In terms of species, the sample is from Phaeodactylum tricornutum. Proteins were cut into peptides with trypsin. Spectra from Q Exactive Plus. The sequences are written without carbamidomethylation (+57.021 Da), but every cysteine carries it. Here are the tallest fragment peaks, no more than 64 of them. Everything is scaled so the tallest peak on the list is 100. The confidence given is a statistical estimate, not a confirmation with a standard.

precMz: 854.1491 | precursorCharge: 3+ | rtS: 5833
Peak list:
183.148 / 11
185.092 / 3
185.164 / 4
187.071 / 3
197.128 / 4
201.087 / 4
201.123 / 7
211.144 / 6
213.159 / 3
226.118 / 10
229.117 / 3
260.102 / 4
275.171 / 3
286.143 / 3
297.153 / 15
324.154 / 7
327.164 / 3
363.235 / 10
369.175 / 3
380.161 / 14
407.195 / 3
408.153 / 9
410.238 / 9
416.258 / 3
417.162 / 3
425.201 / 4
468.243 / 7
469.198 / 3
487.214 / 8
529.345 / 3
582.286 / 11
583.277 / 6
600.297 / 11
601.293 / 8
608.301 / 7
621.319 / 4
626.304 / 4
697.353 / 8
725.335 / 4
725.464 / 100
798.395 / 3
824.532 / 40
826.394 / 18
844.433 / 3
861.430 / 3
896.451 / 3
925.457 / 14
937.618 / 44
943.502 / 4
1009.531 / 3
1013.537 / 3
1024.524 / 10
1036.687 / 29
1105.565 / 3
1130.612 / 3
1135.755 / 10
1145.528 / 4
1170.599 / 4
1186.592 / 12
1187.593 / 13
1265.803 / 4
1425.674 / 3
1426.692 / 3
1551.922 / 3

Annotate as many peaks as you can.
183.148: internal-LP-28
185.164: internal-VI-28
187.071: b2
197.128: internal-VP
201.087: internal-EA
201.123: internal-SL
211.144: internal-LP
213.159: internal-VI
226.118: internal-PQ
229.117: internal-EV
286.143: b3
297.153: internal-PQA
363.235: y6^2
410.238: internal-LPQA
416.258: y3
417.162: internal-SEAE
469.198: b5-18
487.214: b5
529.345: y4
582.286: b6-18
583.277: b6-17
600.297: b6
697.353: b7
725.464: y6
824.532: y7
896.451: b9
937.618: y8
1009.531: b10
1036.687: y9
1135.755: y10
1425.674: b14
1551.922: y14

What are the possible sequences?
1. ADVNSLPQALSEAEVVIVPVLLQR, probability 0.99

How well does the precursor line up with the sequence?
Computed m/z 854.1497, giving -0.7 ppm error.